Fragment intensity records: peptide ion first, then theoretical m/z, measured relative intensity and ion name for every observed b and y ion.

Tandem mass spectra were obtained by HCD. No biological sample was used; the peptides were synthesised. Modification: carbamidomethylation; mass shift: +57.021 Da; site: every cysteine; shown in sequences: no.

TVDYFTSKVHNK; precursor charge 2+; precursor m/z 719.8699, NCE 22
147.113 7 y1
201.123 32 b2
261.156 29 y2
316.150 32 b3
398.215 32 y3
479.214 15 b4
497.283 12 y4
562.298 44 y9++
589.796 6 b10++
619.812 100 y10++
625.378 7 y5
626.282 7 b5
646.817 41 b11++
813.458 48 y7
942.457 7 b8
960.526 41 y8
1041.525 18 b9
1123.589 18 y9
1178.584 44 b10
1238.616 44 y10

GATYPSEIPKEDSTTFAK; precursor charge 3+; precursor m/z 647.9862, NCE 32
129.066 6 b2
147.113 6 y1
218.150 7 y2
230.114 22 b3
466.266 3 y4
562.285 24 y10++
567.314 2 y5
618.827 4 y11++
654.346 7 y6
683.348 2 y12++
726.864 12 y13++
769.373 7 y7
775.391 100 y14++
856.923 12 y15++
898.415 9 y8
907.446 6 y16++
1026.510 4 y9
1123.563 68 y10
1236.647 4 y11
1452.722 1 y13

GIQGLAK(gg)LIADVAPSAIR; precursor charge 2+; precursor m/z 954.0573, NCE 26
175.119 13 y1
540.314 14 b6
543.325 100 y5
614.362 55 y6
713.430 23 y7
782.452 23 b7
804.975 16 y15++
828.457 33 y8
869.005 22 y16++
895.536 33 b8
899.495 82 y9
1008.620 37 b9
1012.579 63 y10
1079.657 27 b10
1125.663 47 y11
1293.753 38 b12
1364.790 61 b13
1367.801 27 y12
1438.838 32 y13

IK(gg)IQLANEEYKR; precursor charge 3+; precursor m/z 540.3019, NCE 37
175.119 51 y1
303.214 13 y2
356.229 31 b2
419.706 10 y6++
455.225 4 y7++
466.277 42 y3
469.313 17 b3
511.767 4 y8++
575.796 7 y9++
577.314 10 b9++
595.320 52 y4
597.372 46 b4
632.338 9 y10++
710.456 21 b5
724.362 44 y5
781.493 5 b6
838.405 100 y6
909.442 67 y7
1022.527 53 y8
1150.585 21 y9
1263.669 7 y10

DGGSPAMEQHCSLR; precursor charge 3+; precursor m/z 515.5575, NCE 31
173.056 15 b2
175.119 7 y1
230.077 20 b3
317.109 9 b4
336.666 3 y5++
375.235 4 y3
465.217 5 y7++
530.737 24 y8++
535.266 14 y4
566.255 25 y9++
614.782 100 y10++
658.298 10 y11++
672.325 13 y5
686.808 8 y12++
800.383 9 y6
929.426 11 y7
1060.466 11 y8
1131.503 4 y9

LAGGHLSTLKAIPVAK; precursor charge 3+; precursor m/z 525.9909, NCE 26
147.113 6 y1
185.128 17 b2
218.150 6 y2
363.747 5 y7++
414.271 16 y4
436.230 3 b5
489.790 2 b10++
525.309 8 b11++
527.355 3 y5
549.314 3 b6
570.871 3 y11++
581.851 2 b12++
598.392 14 y6
639.401 6 y12++
667.911 5 y13++
679.911 3 b14++
696.422 100 y14++
715.430 3 b15++
726.487 6 y7
731.941 58 y15++
737.394 3 b8
850.478 6 b9
978.573 3 b10
1027.651 5 y10
1049.610 3 b11

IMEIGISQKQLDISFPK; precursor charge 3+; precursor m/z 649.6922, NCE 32
147.113 10 y1
244.166 100 y2
245.132 42 b2
374.174 32 b3
391.234 15 y3
478.266 15 y4
538.311 5 y9++
544.280 3 b5
591.350 18 y5
602.340 1 y10++
621.350 1 b11++
645.856 22 y11++
657.364 2 b6
702.398 7 y12++
706.377 13 y6
730.909 48 y13++
787.451 35 y14++
819.461 11 y7
851.972 58 y15++
852.455 56 b15++
917.493 35 y16++
947.520 16 y8
1075.615 11 y9
1128.608 1 b10
1203.673 4 y10
1290.705 16 y11
1460.811 5 y13

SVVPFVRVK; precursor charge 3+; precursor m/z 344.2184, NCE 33
147.113 12 y1
187.108 23 b2
246.181 3 y2
324.713 3 y5++
373.240 55 y6++
402.282 8 y3
501.351 47 y4
648.419 100 y5
745.472 28 y6

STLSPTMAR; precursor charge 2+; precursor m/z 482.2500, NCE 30
175.119 13 y1
189.087 29 b2
246.156 3 y2
288.152 34 y5++
302.171 6 b3
331.668 3 y6++
377.197 5 y3
389.203 7 b4
478.244 11 y4
575.297 100 y5
662.329 96 y6
775.413 63 y7

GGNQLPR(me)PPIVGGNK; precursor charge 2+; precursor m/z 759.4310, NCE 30
147.113 13 y1
229.093 14 b3
318.177 14 y3
357.152 28 b4
375.199 40 y4
470.236 10 b5
474.267 35 y5
737.405 50 b7
781.457 54 y8
1044.595 25 b10
1048.626 100 y10
1143.663 45 b11
1257.706 13 b13
1371.749 11 b14

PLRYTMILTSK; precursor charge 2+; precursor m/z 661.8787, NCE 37
147.113 45 y1
211.144 4 b2
234.145 72 y2
316.182 5 b5++
335.193 44 y3
367.245 13 b3
381.702 18 b6++
438.244 10 b7++
448.277 15 y4
494.786 2 b8++
530.309 4 b4
545.310 3 b9++
561.361 3 y5
613.352 4 y10++
631.356 16 b5
692.401 1 y6
762.397 98 b6
793.449 2 y7
875.481 100 b7
956.512 3 y8
988.565 44 b8
1089.613 12 b9
1112.613 1 y9
1176.645 5 b10

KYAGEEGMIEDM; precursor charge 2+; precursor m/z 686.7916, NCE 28
150.058 79 y1
265.085 100 y2
292.166 4 b2
363.203 6 b3
368.169 2 b7++
394.128 17 y3
420.224 2 b4
433.689 5 b8++
490.231 4 b9++
549.267 13 b5
554.753 3 b10++
612.266 4 b11++
678.309 19 b6
735.331 20 b7
866.371 99 b8
979.455 81 b9
1108.498 57 b10
1223.525 26 b11

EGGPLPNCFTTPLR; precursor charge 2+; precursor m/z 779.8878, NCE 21
175.119 5 y1
341.146 2 b4
385.256 31 y3
454.230 40 b5
486.303 12 y4
551.282 2 b6
553.277 47 y9++
587.351 8 y5
658.345 23 y11++
665.325 2 b7
686.856 30 y12++
715.366 4 y13++
734.420 7 y6
825.356 2 b8
894.450 7 y7
972.424 2 b9
1008.493 4 y8
1073.472 2 b10
1105.546 100 y9
1174.520 5 b11
1218.630 2 y10
1384.657 1 b13